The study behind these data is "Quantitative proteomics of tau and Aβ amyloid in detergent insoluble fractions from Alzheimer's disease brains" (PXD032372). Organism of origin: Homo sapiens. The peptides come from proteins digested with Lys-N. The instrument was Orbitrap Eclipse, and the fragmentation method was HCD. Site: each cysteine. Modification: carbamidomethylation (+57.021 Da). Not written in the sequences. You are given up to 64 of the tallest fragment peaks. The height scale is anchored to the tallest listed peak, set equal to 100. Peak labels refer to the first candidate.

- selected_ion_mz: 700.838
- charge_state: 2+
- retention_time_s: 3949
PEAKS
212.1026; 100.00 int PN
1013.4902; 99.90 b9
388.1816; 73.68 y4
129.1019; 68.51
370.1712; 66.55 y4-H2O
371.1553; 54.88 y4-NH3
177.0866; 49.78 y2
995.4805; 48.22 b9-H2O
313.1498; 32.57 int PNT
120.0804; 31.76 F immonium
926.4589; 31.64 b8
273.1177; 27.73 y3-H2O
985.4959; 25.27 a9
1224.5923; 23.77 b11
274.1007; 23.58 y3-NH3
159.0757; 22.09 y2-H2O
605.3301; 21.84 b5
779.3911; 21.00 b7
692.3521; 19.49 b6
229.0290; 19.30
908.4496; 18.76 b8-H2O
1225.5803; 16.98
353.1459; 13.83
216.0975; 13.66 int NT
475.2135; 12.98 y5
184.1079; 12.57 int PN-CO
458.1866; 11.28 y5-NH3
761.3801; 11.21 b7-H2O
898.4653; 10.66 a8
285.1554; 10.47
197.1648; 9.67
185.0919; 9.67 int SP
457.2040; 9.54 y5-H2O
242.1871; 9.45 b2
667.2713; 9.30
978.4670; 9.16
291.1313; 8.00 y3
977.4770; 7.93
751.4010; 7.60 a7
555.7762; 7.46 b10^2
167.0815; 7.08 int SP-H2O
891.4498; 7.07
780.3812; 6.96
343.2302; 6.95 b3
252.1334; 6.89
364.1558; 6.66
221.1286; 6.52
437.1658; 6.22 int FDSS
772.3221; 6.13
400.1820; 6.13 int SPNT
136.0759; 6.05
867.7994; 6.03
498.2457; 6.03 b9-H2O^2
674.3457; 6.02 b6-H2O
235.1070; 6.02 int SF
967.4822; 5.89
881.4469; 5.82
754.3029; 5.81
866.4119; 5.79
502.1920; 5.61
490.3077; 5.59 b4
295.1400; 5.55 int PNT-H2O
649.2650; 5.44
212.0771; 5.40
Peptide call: KLTFDSSFSPNTG (prob. 99%)
Modified residues: none
Chemical formula: C62H93N15O22
Calculated monoisotopic mass: 1399.6620 Da
Cleavages seen: 10 of 12
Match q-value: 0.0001
Protein: Non-selective voltage-gated ion channel VDAC1 (VDAC1, P21796)
Protein positions: 96-108
Organism: Homo sapiens
Observed mass: 1399.661 Da
Residues the ladder does not order: K1-L2, T12-G13